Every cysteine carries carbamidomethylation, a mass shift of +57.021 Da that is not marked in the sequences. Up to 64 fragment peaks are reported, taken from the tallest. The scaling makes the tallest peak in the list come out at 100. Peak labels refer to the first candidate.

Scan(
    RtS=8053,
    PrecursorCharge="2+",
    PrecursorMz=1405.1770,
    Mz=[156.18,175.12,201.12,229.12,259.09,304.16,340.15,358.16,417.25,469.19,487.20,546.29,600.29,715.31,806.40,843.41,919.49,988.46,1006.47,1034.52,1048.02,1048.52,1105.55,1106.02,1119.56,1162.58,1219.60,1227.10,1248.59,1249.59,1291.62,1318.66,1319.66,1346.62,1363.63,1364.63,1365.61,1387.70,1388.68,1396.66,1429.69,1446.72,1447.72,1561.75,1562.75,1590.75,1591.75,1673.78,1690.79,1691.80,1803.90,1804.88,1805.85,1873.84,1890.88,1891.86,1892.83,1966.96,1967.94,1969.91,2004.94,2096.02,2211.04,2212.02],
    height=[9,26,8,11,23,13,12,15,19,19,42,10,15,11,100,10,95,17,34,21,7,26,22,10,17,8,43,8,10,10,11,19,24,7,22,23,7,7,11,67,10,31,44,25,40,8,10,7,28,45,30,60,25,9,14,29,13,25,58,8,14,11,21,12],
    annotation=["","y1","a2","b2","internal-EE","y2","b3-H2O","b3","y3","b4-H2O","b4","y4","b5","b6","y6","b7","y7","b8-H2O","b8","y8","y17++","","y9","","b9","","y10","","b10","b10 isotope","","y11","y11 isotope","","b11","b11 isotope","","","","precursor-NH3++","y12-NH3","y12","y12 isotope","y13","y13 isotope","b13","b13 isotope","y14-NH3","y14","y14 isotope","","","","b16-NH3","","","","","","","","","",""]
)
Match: EVEEIDKYLEDQVNADLPYEIER
Conf.: 0.99
Molecular formula: C123H189N29O46
Monoisotopic mass: 2808.3341 Da
Intensity explained: 71%
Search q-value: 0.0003
Protein: Phosphoenolpyruvate carboxykinase, cytosolic [GTP] (Pck1, P07379)
Protein positions: 588-610
Neutral mass: 2808.339 Da

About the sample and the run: In terms of species, the sample is from Rattus norvegicus. Experimental condition: strain: Sprague-Dawley; material: liver; treatment: disulfiram; dose: 100 mg/kg body weight; medium: standard diet; time: 12 weeks. Proteins were proteolysed with trypsin. Data were collected with HCD fragmentation on Q Exactive.